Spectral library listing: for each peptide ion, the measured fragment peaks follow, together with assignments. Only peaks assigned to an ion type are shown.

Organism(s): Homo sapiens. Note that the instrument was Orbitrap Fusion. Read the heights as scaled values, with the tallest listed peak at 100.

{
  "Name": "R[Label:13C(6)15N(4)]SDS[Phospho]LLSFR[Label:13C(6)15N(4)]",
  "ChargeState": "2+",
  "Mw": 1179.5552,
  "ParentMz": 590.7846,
  "peaks": [[120.079,1,"imm F"],[185.125,6,"y1"],[332.191,1,"y2"],[369.170,5,"b3"],[419.221,3,"y3"],[438.191,4,"b4-H3PO4"],[541.788,100,"precursor-H3PO4^2"],[581.769,3,"precursor-H2O^2"],[645.385,4,"y5"],[664.354,2,"b6-H3PO4"],[714.405,5,"y6-H3PO4"],[751.384,2,"b7-H3PO4"],[762.329,1,"b6"],[829.430,2,"y7-H3PO4"],[898.446,2,"b8-H3PO4"],[916.459,3,"y8-H3PO4"]]
}
Confidence: 0.99

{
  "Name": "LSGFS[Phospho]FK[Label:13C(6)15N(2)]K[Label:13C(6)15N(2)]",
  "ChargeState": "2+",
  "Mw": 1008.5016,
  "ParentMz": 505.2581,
  "peaks": [[120.079,8,"imm F"],[137.114,9,"y1-H2O"],[155.126,5,"y1"],[173.126,31,"a2"],[201.120,22,"b2"],[284.182,7,"int FK[Label:13C(6)15N(2)]"],[291.234,5,"y2"],[356.209,6,"y6-H3PO4^2"],[399.722,23,"y7-H3PO4^2"],[438.300,9,"y3"],[456.264,17,"precursor-H3PO4^2"],[507.317,10,"y4-H3PO4"],[654.384,9,"y5-H3PO4"],[711.404,65,"y6-H3PO4"],[798.432,100,"y7-H3PO4"],[809.381,9,"y6"],[896.403,14,"y7"]]
}
Confidence: 0.99